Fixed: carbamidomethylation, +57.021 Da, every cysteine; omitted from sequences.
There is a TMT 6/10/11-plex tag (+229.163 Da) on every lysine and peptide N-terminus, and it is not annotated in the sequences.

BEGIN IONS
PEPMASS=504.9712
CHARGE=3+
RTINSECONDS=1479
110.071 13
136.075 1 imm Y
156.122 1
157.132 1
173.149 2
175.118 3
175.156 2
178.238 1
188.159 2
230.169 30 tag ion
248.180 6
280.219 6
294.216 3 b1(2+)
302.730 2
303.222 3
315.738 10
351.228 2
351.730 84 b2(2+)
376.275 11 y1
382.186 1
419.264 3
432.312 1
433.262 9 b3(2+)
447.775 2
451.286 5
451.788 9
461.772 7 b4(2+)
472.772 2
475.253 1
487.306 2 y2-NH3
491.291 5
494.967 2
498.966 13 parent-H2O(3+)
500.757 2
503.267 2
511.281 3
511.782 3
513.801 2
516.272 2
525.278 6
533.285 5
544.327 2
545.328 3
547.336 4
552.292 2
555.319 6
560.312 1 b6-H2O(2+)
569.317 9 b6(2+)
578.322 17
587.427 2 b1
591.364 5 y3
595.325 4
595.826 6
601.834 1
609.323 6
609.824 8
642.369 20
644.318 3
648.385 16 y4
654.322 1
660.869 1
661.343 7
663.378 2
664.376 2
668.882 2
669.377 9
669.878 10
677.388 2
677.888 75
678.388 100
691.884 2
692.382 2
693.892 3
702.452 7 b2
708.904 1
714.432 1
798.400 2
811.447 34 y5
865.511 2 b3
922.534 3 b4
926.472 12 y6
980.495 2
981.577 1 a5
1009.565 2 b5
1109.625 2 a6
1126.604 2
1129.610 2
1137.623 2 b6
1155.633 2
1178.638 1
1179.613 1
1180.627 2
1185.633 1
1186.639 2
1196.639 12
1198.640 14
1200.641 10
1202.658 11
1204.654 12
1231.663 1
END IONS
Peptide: KDYGSQK
Confidence in the match: confident, 99%
Modifications: only the fixed ones
Cleavages seen: 6 of 6
From protein: Tetraspanin (TSPAN1, A0ABI8A6H9)
Position in protein: 128-134
Taxon: Felis catus
Precursor neutral mass: 1511.892 Da
Order not fixed by the main ion series: none

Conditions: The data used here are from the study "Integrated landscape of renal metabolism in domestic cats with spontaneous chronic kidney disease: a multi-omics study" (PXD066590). Source species: Felis catus. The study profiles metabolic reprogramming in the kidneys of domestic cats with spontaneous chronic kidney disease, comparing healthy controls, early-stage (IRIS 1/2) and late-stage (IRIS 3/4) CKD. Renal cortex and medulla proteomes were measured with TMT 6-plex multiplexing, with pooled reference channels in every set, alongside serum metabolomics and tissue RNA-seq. Conditions of this sample: material: kidney cortex. Digestion: trypsin. Data were collected on Orbitrap Fusion Lumos.